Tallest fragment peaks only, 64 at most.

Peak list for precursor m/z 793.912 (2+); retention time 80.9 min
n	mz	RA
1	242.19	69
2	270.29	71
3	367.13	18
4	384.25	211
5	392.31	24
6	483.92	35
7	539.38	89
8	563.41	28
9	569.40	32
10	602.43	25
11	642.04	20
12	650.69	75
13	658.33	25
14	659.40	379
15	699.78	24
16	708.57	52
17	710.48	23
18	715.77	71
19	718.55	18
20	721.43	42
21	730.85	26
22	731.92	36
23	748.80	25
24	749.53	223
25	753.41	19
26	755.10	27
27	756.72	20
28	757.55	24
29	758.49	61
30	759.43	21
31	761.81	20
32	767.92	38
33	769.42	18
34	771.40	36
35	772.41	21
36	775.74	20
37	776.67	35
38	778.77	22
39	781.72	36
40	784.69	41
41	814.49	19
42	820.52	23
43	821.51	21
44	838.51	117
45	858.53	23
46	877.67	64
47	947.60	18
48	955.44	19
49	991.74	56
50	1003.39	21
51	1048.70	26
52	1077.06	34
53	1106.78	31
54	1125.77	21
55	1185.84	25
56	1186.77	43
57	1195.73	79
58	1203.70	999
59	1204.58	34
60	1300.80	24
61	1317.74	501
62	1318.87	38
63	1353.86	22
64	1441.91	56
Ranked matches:
1) [Carbamidomethyl]-VLNPDNQPIFGTSK, 65%
Observed mass: 1585.809 Da
Assigned peaks:
ion	m/z
a2	242.19
b2	270.29
b3	384.25
y4	392.31
y5	539.38
y11++	602.43
y12++	659.40
b6	710.48
y7	749.53
b7-H2O	820.52
b7	838.51
y8	877.67
y9	991.74
b9	1048.70
y10	1106.78
b10	1195.73
y11	1203.70
y11 isotope	1204.58
y12-NH3	1300.80
y12	1317.74
y12 isotope	1318.87
b12	1353.86

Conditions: In terms of species, the sample is from Staphylococcus aureus subsp. aureus str. Newman. Conditions of this sample: strain: Newman; material: cells; medium: chemically defined medium without methionine; treatment: methionine addition after methionine deprivation; dose: 10 mM methionine; time: 60 min after methionine addition; method: Orbitrap Elite, label-free. Protease for the digest: trypsin. Fragmentation by CID. The fragment scans are low resolution (about ±0.5 m/z).